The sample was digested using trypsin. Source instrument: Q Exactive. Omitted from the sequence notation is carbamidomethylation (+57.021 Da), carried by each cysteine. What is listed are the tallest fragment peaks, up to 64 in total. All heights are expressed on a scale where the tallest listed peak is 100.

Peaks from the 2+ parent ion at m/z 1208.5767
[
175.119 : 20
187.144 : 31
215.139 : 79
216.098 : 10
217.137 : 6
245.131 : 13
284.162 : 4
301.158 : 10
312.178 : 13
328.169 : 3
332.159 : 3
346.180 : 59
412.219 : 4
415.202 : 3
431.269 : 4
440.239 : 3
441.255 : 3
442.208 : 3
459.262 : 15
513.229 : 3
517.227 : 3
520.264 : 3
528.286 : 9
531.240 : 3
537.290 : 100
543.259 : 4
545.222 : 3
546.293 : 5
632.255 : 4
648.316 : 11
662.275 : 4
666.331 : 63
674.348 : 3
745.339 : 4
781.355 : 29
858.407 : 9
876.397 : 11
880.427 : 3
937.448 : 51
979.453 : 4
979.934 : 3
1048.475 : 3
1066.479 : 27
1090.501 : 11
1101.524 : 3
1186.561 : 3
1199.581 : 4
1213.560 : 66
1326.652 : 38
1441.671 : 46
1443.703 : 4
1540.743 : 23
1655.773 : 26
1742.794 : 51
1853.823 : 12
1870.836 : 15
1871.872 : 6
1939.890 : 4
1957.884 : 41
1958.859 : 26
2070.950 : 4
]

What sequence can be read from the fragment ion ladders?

The precursor sits at m/z 1208.5767 with charge 2+, so the neutral mass is 2415.139 Da.

y ions, from the C-terminus, starting at water plus a proton (19.018):
y1 175.119: +156.101 = R
y2 312.178: +137.059 = H
y(n) 440.239: +128.061 = possibly Q, or A + G
y(n) 537.290: +97.051 = P
y(n) 666.331: +129.041 = E
y(n) 781.355: +115.024 = D
y(n) 880.427: +99.072 = V
y(n) 937.448: +57.021 = G
y(n) 1066.479: +129.031 = E
y(n) 1213.560: +147.081 = F
y(n) 1326.652: +113.092 = L/I
y(n) 1441.671: +115.019 = D
y(n) 1540.743: +99.072 = V
y(n) 1655.773: +115.030 = D
y(n) 1742.794: +87.021 = S
y(n) 1870.836: +128.042 = Q
y(n) 1957.884: +87.048 = S
y(n) 2070.950: +113.066 = L/I
Last y ion to whole peptide (MH+): 345.20 = a gap of unknown composition

b series, reading in from the N-terminus, initial value a proton (1.007):
b2 215.139: +214.132 = possibly L/I + T
b3 346.180: +131.041 = M
b4 459.262: +113.082 = L/I
b5 546.293: +87.031 = S
b6 674.348: +128.055 = Q
b8 876.397: +202.049 = possibly D + S
b10 1090.501: +214.104 = possibly D + V

Partial sequence: <gap 214.132>MLSQSDVDLFEGVDEP<gap 128.061>HR. Any L could be I.

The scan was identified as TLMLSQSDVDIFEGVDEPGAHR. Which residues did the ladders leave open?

214.132 = TL (calculated 214.132)
128.061 = GA (calculated 128.059)
Calculated mass 2415.138 Da; observed 2415.139 Da.

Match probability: 99%
Ion assignments:
ion	m/z
y5	537.290
b2	215.139
y11	1213.560
y6	666.331
b3	346.180
y9	937.448
y16	1742.794
y13	1441.671
y18	1957.884
y12	1326.652
a2	187.144
y7	781.355
y10	1066.479
y15	1655.773
y14	1540.743
y1	175.119
b4	459.262
y17	1870.836
y2	312.178
internal LM	245.131
y17-NH3	1853.823
b8	876.397
y6-H2O	648.316
b10	1090.501
internal SQ	216.098
b8-H2O	858.407
b5-H2O	528.286
internal LM-CO	217.137
b5	546.293
a4	431.269
y19	2070.950
p-H2O++	1199.581
y18++	979.453
y18-H2O	1939.890
y10-H2O	1048.475
b11-NH3	1186.561
y20++	1101.524
b4-H2O	441.255
y8	880.427
b6	674.348
y5-NH3	520.264
b3-H2O	328.169
y4	440.239